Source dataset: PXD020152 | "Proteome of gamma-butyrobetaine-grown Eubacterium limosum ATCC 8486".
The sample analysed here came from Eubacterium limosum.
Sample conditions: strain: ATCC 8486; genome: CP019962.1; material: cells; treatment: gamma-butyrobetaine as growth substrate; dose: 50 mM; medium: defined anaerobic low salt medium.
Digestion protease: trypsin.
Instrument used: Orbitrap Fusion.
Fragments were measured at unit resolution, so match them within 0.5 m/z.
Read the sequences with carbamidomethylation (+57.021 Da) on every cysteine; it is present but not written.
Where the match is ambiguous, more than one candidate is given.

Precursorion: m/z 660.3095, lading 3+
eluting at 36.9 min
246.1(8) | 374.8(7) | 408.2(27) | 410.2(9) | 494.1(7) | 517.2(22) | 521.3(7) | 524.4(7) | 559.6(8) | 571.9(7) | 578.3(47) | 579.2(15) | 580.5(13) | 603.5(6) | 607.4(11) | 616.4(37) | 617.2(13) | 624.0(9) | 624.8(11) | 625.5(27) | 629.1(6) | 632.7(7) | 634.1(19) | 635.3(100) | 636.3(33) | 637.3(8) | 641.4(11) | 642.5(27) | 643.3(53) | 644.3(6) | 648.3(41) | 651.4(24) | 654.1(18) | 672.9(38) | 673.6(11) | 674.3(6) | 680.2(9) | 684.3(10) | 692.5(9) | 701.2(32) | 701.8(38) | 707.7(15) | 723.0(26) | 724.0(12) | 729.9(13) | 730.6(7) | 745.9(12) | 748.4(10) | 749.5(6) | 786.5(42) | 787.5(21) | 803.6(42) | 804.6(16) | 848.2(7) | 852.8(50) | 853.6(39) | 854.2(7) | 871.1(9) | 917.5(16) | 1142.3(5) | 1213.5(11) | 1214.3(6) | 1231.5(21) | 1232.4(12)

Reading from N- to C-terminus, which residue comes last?
The residue is lysine (K).

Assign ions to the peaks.
374.8 [y7++], 408.2 [y3], 410.2 [y8++], 517.2 [b4-H2O], 521.3 [y4], 559.6 [y11++], 571.9 [b9-H2O++], 578.3 [y5], 579.2 [y5 M+1], 580.5 [b9++], 607.4 [b10-H2O++], 616.4 [b10++], 635.3 [y6], 636.3 [y6 M+1], 641.4 [y12++], 672.9 [b11++], 680.2 [b5-H2O], 692.5 [b12-H2O++], 701.2 [b12++], 723.0 [y13++], 729.9 [b13++], 748.4 [y7], 749.5 [y7 M+1], 786.5 [b14++], 1213.5 [b10-H2O], 1214.3 [b10-H2O M+1], 1231.5 [b10], 1232.4 [b10 M+1]

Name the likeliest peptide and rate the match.
EFEEYYDLAALGGLCTK (confident, 99%)

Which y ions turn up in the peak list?
y3, y4, y5, y6, y7, y8, y11, y12 and y13.

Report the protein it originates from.
Dihydroorotate dehydrogenase (pyrD, A0AAC9QSY9), residues 30 to 46.

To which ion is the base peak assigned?
The ion y6 accounts for m/z 635.3: the last 6 residues (GGLCTK), charge 1+.